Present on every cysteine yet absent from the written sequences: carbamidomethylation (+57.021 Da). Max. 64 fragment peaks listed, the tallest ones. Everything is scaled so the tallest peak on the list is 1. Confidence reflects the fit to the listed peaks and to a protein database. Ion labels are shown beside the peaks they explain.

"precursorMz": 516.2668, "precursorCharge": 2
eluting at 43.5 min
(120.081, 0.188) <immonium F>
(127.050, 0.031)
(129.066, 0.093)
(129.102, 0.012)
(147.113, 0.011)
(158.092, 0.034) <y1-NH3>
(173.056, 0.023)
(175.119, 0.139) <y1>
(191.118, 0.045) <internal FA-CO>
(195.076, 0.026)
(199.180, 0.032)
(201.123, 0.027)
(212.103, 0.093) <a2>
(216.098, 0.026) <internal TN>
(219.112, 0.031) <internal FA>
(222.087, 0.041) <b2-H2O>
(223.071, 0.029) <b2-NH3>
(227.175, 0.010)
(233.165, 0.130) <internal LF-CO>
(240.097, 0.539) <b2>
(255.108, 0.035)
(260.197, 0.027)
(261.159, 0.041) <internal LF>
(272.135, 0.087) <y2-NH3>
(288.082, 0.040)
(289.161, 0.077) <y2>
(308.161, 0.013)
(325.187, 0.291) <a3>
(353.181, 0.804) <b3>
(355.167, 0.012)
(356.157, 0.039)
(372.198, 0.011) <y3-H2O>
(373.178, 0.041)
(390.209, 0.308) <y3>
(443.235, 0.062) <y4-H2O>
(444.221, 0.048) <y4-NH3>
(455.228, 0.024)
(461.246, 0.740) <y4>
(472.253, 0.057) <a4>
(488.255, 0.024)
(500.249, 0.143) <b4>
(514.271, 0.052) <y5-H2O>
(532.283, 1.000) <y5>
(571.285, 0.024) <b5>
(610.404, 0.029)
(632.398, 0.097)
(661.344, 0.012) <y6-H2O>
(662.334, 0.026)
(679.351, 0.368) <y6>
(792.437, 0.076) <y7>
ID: [Gln->pyro-Glu]-QQLFAATNR
Confidence: 99%
Mods: cyclisation to pyroglutamate on the N-terminus
Chemical formula: C45H70N14O14
Error: -0.5 ppm
Share of listed intensity explained: 89%
Protein: Outer kinetochore KNL1 complex subunit KNL1 (KNL1, Q8NG31)
Protein positions: 1257-1265
Species: Homo sapiens
Measured neutral mass: 1030.519 Da
Stretches of unproven order: Q1-Q2

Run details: The sample analysed here came from Homo sapiens. Proteolytic enzyme: trypsin. Fragmentation mode: HCD.